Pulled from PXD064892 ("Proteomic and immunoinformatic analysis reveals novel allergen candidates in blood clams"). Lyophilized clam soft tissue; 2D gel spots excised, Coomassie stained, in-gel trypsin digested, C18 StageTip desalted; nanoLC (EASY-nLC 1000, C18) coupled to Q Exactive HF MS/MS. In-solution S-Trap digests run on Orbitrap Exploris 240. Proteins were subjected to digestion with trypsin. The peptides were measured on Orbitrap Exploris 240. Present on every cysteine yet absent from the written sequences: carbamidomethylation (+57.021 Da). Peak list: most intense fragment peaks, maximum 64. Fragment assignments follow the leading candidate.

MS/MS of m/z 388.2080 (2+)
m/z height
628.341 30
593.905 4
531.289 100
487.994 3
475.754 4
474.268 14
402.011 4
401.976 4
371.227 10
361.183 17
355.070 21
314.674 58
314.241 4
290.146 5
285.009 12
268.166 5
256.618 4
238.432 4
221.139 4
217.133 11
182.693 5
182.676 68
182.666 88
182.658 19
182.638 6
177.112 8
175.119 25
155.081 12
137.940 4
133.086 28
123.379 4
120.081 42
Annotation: 175.119 (y1) | 290.146 (y2) | 361.183 (y3) | 474.268 (y4) | 531.289 (y5) | 628.341 (y6) | 314.674 (y6²⁺) | 217.133 (a2) | 155.081 (internal PG) | 268.166 (internal PGI) | 120.081 (immonium F)
ID: FPGIADR
Match confidence: secure
Modifications: none
Molecular formula: C35H54N10O10
Mass error: -1.3 ppm
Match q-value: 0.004
Measured neutral mass: 774.401 Da
Termini: one end was not made by the enzyme
Residues whose order the peaks leave open: none